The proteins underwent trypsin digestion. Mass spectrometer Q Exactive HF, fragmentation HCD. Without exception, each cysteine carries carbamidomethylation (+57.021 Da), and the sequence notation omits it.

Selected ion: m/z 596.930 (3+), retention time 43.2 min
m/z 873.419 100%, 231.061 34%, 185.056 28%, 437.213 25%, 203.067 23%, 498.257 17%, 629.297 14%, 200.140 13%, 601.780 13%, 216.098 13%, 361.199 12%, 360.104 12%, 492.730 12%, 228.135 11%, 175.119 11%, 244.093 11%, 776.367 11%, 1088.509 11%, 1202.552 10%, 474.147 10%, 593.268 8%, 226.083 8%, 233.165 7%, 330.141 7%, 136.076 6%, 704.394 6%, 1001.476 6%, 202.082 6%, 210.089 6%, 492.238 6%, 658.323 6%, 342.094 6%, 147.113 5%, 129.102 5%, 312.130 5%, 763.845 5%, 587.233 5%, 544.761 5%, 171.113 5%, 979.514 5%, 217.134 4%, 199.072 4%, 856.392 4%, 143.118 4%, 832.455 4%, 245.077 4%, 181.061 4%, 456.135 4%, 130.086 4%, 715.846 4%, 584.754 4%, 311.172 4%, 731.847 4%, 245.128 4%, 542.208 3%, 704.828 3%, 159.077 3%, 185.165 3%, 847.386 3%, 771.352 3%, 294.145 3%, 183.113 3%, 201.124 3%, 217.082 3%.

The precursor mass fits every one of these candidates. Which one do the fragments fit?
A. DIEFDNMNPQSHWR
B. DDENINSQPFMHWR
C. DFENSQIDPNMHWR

Option B, DDENINSQPFMHWR.

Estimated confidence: 99%
Assignments:
175.119 → y1
361.199 → y2
498.257 → y3
629.297 → y4
776.367 → y5
873.419 → y6
437.213 → y6^2
1001.476 → y7
1088.509 → y8
544.761 → y8^2
1202.552 → y9
601.780 → y9^2
658.323 → y10^2
231.061 → b2
360.104 → b3
474.147 → b4
587.233 → b5
856.392 → y6-17
492.730 → y7-17^2
593.268 → y9-17^2
771.352 → y12-17^2
342.094 → b3-18
456.135 → b4-18
203.067 → a2
200.140 → int(NI-28)
202.082 → int(NS)
216.098 → int(SQ)
217.082 → int(DE-28)
217.134 → int(PF-28)
226.083 → int(EN-18)
228.135 → int(NI)
244.093 → int(EN)
245.077 → int(DE)
245.128 → int(PF)
312.130 → int(NSQ-18)
330.141 → int(NSQ)